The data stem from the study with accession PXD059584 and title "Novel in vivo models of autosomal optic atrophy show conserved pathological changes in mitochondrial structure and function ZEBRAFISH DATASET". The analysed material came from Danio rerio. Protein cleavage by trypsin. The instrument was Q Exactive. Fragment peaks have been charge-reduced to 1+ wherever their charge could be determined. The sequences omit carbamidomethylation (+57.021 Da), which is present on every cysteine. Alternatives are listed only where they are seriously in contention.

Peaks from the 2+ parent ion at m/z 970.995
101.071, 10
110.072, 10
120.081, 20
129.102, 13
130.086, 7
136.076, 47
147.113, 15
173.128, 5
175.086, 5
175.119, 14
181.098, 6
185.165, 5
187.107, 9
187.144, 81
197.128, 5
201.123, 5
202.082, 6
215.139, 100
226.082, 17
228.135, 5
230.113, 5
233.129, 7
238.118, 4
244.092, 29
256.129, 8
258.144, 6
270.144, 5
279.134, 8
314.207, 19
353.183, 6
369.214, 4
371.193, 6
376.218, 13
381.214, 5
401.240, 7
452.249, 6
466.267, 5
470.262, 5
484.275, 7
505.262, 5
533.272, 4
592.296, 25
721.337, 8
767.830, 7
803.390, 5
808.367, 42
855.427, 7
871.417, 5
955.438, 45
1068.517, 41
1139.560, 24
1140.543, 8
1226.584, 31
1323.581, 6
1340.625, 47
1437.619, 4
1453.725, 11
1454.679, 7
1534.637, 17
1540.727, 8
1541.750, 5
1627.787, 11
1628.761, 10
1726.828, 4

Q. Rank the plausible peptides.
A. TLVSSLNSALFSESETQK 99%

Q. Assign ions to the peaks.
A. 101.071: immonium Q, 120.081: immonium F, 129.102: y(1)-H2O, 130.086: y(1)-NH3, 147.113: y(1), 173.128: internal SL-CO, 187.107: internal VS, 187.144: a(2), 197.128: b(2)-H2O, 201.123: internal SL, 202.082: internal NS, 215.139: b(2), 228.135: internal LN, 230.113: internal TQ, 258.144: y(2)-NH3, 314.207: b(3), 376.218: y(3), 401.240: b(4), 470.262: b(5)-H2O, 505.262: y(4), 592.296: y(5), 721.337: y(6), 808.367: y(7), 855.427: y(16)-NH3++, 955.438: y(8), 1068.517: y(9), 1139.560: y(10), 1226.584: y(11), 1340.625: y(12), 1453.725: y(13), 1540.727: y(14), 1627.787: y(15), 1726.828: y(16)